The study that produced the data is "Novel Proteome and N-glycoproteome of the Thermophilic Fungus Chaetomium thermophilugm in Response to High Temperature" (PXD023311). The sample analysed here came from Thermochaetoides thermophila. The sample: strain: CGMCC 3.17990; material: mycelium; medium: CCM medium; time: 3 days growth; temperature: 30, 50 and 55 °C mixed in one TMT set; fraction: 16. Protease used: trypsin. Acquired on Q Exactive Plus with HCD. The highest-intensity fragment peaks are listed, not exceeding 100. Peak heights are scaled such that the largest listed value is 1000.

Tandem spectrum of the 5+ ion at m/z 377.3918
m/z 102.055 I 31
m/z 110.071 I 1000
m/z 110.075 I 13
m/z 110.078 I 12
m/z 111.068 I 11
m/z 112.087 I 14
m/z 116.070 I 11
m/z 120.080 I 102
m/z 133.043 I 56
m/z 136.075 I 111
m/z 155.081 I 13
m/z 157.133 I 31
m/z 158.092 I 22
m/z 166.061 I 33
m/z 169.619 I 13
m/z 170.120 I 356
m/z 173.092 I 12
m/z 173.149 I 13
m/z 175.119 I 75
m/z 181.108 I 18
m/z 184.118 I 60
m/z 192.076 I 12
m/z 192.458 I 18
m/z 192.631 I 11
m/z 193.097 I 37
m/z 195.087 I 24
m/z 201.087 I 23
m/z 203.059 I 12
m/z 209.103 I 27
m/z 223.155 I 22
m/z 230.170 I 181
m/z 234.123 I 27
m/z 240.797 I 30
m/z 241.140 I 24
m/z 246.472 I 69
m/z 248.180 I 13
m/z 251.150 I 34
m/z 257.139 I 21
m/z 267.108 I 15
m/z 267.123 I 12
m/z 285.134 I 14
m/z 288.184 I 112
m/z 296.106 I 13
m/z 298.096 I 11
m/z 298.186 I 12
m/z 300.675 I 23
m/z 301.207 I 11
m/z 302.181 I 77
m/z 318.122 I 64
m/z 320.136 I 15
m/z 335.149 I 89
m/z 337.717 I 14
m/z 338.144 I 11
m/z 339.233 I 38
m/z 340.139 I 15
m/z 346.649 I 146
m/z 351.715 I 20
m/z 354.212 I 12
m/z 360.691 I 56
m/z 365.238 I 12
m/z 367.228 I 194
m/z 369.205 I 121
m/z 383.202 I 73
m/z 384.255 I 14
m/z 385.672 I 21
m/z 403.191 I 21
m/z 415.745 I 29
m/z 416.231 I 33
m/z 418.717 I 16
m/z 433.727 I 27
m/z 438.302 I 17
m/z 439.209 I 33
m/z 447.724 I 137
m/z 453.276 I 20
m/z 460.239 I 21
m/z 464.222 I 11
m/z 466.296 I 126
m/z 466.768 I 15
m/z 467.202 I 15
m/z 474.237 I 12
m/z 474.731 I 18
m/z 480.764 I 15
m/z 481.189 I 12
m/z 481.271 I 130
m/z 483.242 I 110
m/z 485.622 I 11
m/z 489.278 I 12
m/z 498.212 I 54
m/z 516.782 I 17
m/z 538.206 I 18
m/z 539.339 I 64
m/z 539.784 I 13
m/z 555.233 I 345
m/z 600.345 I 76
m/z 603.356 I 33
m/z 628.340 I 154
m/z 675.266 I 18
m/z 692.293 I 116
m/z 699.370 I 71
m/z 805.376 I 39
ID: (+229.16)-HNFHEAILHGYC(+57.02)R (prob. 99%)
Calculated mass: 1881.9260 Da; Mass error: -1.8 ppm; Bonds covered: 12 of 12; Protein: Putative gamma-glutamylcyclotransferase (CTHT_0029280, G0S840); Residues: 47-59; Protein's organism: Chaetomium thermophilum
Fragment assignments: y1 +R at 175.119 | y2 +C(+57.02) at 335.149 | y3 +Y at 498.212 | y4 +G at 555.233 | y5 +H at 692.293 | y5++ at 346.649 | y6 +L at 805.376 | y6++ at 403.191 | b1 +(+229.16)-H at 367.228 | b1++ at 184.118 | b2 +N at 481.271 | b2++ at 241.140 | b3 +F at 628.340 | b4++ +H at 383.202 | b5++ +E at 447.724 | b6++ +A at 483.242 | b7++ +I at 539.784 | y1-NH3 at 158.092 | y2-NH3 at 318.122 | y3-NH3 at 481.189 | y4-NH3 at 538.206 | y5-NH3 at 675.266 | b5-NH3++ at 439.209 | b6-H2O++ at 474.237 | b6-NH3++ at 474.731 | a1 at 339.233 | a2 at 453.276 | a3 at 600.345 | internal EA-CO at 173.092 | internal HG at 195.087 | internal EA at 201.087 | internal LH-CO at 223.155 | internal LH at 251.150 | internal FH-CO at 257.139 | internal HE at 267.108 | internal FH at 285.134 | internal HEA-H2O at 320.136 | internal HEA at 338.144 | Imm-E at 102.055 | Imm-H at 110.071 | Imm-R-NH3 at 112.087 | Imm-F at 120.080 | Imm-C(cam) at 133.043 | Imm-Y at 136.075 | cleaved tag at 230.170